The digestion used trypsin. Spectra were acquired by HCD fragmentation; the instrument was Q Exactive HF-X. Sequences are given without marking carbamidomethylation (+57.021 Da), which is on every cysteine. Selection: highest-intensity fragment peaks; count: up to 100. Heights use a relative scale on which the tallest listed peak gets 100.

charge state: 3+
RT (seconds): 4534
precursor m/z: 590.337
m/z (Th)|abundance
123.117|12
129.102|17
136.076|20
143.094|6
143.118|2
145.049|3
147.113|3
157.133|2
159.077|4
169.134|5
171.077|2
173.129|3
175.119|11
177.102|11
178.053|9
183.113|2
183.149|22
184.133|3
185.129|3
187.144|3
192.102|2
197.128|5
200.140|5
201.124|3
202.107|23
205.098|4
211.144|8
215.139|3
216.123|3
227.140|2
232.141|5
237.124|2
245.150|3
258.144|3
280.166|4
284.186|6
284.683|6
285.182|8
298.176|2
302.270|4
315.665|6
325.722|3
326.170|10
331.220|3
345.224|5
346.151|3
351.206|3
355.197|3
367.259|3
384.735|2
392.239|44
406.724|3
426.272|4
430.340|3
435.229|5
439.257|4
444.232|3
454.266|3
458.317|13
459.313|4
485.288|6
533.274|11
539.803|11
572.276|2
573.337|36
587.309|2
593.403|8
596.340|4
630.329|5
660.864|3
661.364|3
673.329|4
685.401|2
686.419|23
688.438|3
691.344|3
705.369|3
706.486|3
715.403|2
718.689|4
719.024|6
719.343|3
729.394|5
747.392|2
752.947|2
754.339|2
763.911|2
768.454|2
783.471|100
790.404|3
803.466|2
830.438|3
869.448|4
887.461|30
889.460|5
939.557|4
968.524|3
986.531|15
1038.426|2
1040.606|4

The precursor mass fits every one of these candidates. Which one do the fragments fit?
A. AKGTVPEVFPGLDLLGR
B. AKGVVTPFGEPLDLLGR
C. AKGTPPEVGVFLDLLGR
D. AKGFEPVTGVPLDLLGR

AKGFEPVTGVPLDLLGR, option D. The number of matched b and y ions is 7 for A, 10 for B, 7 for C and 18 for D.

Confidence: 99%
Peaks accounted for: internal TG (159.08), internal PV-CO (169.13), internal VT-CO (173.13), y1 (175.12), internal GF-CO (177.10), b2-NH3 (183.11), internal PL-CO (183.15), internal PV (197.13), b2 (200.14), internal VT (201.12), internal GF (205.10), internal PL (211.14), y2 (232.14), internal VTG (258.14), internal PVT-H2O (280.17), internal PVT (298.18), b6 2+ (315.67), internal EPV (326.17), y3 (345.22), internal PVTG (355.20), y7 2+ (392.24), b8-H2O 2+ (406.72), b9-H2O 2+ (435.23), internal PLDL (439.26), b9 2+ (444.23), internal PVTGV (454.27), b5 (533.27), y5 (573.34), b6 (630.33), y6 (686.42), b7 (729.39), y7 (783.47), b8 (830.44), b9-H2O (869.45), b9 (887.46), y9 (939.56), b10-H2O (968.52), b10 (986.53), y10 (1040.61)